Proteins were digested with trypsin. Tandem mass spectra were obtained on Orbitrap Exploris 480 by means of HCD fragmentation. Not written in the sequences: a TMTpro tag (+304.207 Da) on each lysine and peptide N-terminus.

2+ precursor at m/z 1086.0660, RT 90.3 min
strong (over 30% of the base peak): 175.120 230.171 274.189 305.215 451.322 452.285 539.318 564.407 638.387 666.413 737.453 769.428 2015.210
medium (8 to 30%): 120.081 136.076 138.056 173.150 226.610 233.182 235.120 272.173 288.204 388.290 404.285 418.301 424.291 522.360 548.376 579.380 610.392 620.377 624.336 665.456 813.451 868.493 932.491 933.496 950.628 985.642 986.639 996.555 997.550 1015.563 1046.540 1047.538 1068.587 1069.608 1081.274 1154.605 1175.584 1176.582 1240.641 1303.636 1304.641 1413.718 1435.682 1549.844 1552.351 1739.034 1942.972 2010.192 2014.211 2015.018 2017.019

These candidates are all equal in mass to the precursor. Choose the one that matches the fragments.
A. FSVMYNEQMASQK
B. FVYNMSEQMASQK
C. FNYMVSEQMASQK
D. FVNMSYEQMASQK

FSVMYNEQMASQK, option A. The counts of b and y ions that match are 14 for A, 10 for B, 10 for C and 10 for D.

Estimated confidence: 0.99
Matched peaks: 451.322 y1, 305.215 whole tag, 539.318 b2, 666.413 y3, 769.428 b4, 638.387 b3, 452.285 b1, 737.453 y4, 424.291 a1, 610.392 a3, 868.493 y5, 1304.641 b8 M+1, 136.076 Imm-Y, 579.380 y2, 1303.636 b8, 933.496 b5 M+1, 1047.538 b6 M+1, 932.491 b5, 120.081 Imm-F, 1046.540 b6, 1175.584 b7, 620.377 b3-H2O, 996.555 y6